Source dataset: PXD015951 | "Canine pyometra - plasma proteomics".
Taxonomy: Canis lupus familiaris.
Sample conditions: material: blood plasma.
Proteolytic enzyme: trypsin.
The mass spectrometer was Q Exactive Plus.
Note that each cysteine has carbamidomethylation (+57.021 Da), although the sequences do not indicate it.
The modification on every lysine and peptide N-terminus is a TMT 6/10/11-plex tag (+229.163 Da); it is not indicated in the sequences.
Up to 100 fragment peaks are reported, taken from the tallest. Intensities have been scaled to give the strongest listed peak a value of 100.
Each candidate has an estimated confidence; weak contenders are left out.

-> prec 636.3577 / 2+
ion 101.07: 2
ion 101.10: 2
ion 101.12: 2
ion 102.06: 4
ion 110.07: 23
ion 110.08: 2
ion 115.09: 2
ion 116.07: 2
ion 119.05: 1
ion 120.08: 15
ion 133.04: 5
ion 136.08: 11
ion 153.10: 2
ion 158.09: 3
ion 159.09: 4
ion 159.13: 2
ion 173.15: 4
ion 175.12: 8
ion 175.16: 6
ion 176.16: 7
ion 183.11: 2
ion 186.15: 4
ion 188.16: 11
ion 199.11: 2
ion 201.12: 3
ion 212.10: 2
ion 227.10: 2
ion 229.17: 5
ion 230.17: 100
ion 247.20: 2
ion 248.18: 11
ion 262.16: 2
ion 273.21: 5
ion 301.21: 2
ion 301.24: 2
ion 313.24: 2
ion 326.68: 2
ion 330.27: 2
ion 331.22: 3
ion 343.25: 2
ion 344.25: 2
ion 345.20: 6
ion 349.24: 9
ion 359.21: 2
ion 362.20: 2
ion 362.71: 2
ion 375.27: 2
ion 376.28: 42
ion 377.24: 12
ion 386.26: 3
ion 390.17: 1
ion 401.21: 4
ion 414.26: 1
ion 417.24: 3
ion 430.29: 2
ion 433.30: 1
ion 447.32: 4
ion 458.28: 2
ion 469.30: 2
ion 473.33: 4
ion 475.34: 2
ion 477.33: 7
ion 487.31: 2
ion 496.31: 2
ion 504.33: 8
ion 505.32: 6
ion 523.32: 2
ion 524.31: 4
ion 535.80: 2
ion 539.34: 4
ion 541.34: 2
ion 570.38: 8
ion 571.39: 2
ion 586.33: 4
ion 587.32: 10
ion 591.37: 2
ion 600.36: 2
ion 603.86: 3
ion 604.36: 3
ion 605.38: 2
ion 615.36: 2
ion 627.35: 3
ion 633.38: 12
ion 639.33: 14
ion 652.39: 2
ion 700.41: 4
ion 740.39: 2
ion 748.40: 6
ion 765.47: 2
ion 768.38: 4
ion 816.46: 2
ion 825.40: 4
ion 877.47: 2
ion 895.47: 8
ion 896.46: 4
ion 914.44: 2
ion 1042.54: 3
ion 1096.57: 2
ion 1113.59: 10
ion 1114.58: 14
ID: FFDEGAK (secure)
PTMs: only the fixed ones | Share of listed intensity explained: 46% | Bond coverage: 6 of 6 | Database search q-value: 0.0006 | Neutral mass: 1270.701 Da
Peak identities:
m/z 230.17: cleaved tag
m/z 376.28: y1+
m/z 120.08: immonium F
m/z 639.33: b3+
m/z 633.38: y4+
m/z 377.24: b1+
m/z 349.24: a1+
m/z 895.47: y6+
m/z 504.33: y3+
m/z 748.40: y5+
m/z 825.40: b5+
m/z 102.06: immonium E
m/z 768.38: b4+
m/z 447.32: y2+
m/z 524.31: b2+
m/z 627.35: parent-H2O++
m/z 496.31: a2+
m/z 430.29: y2-NH3+
m/z 740.39: a4+
m/z 487.31: y3-NH3+